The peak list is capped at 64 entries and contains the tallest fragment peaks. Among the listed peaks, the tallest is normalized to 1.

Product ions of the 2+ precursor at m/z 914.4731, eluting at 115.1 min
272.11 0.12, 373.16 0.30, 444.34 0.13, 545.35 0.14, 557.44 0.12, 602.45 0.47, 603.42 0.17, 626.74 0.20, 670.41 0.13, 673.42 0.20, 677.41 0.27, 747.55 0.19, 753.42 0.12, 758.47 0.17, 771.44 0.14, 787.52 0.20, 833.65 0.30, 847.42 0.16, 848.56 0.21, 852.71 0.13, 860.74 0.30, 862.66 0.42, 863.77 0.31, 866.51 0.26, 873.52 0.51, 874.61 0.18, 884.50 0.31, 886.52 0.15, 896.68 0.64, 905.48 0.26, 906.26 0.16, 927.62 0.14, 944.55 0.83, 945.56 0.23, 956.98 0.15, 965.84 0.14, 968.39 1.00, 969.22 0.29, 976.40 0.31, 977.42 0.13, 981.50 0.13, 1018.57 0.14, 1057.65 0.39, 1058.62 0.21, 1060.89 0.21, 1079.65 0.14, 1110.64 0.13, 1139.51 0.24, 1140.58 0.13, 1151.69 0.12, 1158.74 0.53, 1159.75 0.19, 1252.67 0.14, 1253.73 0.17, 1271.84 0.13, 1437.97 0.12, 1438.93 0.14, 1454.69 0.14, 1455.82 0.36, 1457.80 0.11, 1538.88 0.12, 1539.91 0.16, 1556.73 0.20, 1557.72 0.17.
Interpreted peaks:
- y2, 272.11
- y3, 373.16
- y4, 444.34
- y5, 557.44
- b7, 670.41
- b8-H2O, 753.42
- y7, 758.47
- b8, 771.44
- b9-H2O, 866.51
- y8, 873.52
- y8 isotope, 874.61
- b9, 884.50
- prec-H2O 2+, 905.48
- a10 or y9-NH3, 927.62
- y9, 944.55
- y9 isotope, 945.56
- y10, 1057.65
- y10 isotope, 1058.62
- y11, 1158.74
- y11 isotope, 1159.75
- y12-H2O or b13-H2O, 1253.73
- y12, 1271.84
- b15, 1455.82
- y14, 1457.80
- b16-H2O, 1538.88
- b16-NH3, 1539.91
- b16, 1556.73
- b16 isotope, 1557.72
Ranking:
#1 EAGIDALTLADNSLATPR (prob. 0.99)
Modified residues: none
Chemical formula: C77H130N22O29
Calculated monoisotopic mass: 1826.9374 Da
Mass error: -3.1 ppm
Bonds covered: 11 of 17
Observed mass: 1826.932 Da
Order not fixed by the main ion series: E1-I4, D5-A6, N12-S13, P17-R18

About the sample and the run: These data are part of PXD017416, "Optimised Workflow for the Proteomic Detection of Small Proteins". Sample source (organism): Bacillus subtilis subsp. subtilis str. 168. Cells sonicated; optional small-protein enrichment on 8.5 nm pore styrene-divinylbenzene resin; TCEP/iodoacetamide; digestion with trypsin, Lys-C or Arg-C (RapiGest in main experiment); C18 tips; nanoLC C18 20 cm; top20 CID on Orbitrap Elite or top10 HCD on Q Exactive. Conditions of this sample: strain: 168 trp+; material: cells; extract: trypsin digest; method: LTQ Orbitrap Elite, CID. Enzyme used for proteolysis: trypsin. Ion dissociation was performed by CID. Fragment tolerance: 0.5 m/z.